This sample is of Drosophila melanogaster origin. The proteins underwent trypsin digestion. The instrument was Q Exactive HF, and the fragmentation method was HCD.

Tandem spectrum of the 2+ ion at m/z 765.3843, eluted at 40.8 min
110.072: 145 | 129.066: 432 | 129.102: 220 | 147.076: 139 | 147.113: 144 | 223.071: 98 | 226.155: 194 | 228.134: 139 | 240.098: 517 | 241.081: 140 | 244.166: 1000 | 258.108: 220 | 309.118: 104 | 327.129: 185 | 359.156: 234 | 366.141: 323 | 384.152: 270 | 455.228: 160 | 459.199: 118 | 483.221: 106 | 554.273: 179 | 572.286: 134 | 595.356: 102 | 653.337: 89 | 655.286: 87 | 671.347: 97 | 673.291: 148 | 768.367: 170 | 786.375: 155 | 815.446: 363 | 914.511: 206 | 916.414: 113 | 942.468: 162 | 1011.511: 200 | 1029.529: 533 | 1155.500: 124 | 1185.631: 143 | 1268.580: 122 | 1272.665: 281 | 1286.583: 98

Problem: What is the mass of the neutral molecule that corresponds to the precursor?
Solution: The calculation (m/z − 1.00728) × 2 returns 1528.754 Da.

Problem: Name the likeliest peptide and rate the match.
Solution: EQSGVDVGYHTIPK
Est. probability: 99%

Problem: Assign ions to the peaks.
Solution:
y2	244.166
y9	1029.529
b2-H2O	240.098
y7	815.446
y12	1272.665
b4-H2O	384.152
internal-SGVD	359.156
b2	258.108
y1-H2O	129.102
y8	914.511
y2-H2O	226.155
b3-H2O	327.129
imm(H)	110.072
y1	147.113
y11	1185.631
b2-NH3	241.081
b11-H2O	1155.500
b12-H2O	1268.580
internal-GYHT	459.199
b5-H2O	483.221
y5	595.356
b12	1286.583

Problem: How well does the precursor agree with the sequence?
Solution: Referenced to the computed m/z of 765.3834, the error is +1.2 ppm.

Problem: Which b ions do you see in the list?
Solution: b2 and b12.

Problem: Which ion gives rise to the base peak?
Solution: Assignment for m/z 244.166: y2, i.e. the last 2 residues (PK), charge 1+.

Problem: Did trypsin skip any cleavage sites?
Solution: The peptide contains none.